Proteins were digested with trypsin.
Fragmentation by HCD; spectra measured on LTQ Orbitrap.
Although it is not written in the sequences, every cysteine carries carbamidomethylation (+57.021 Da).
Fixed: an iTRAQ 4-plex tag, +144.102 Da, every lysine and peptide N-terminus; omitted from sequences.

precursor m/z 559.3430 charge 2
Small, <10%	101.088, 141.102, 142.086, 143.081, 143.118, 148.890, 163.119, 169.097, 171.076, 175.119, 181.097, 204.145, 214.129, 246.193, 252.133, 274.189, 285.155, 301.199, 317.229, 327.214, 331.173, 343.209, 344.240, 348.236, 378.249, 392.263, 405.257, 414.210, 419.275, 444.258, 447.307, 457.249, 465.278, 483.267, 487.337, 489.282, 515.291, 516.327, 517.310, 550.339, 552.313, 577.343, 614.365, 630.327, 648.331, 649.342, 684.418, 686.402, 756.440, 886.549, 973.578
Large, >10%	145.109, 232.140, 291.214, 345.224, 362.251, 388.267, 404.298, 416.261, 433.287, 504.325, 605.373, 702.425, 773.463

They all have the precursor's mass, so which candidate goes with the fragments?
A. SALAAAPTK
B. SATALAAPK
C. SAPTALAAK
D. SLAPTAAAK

SLAPTAAAK, option D. Matches (b and y ions) = 6 for A, 4 for B, 6 for C and 13 for D.

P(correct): 99%
Ions assigned:
- internal AP-CO, 141.102
- internal AA, 143.081
- intact tag, 145.109
- internal AP, 169.097
- a1, 204.145
- b1, 232.140
- y1-NH3, 274.189
- y1, 291.214
- a2, 317.229
- b2-H2O, 327.214
- y2-H2O, 344.240
- b2, 345.224
- y2, 362.251
- a3, 388.267
- b3, 416.261
- y3, 433.287
- y4, 504.325
- parent-H2O++, 550.339
- y5, 605.373
- b5, 614.365
- y6-H2O, 684.418
- y6, 702.425
- b7, 756.440
- y7, 773.463
- y8, 886.549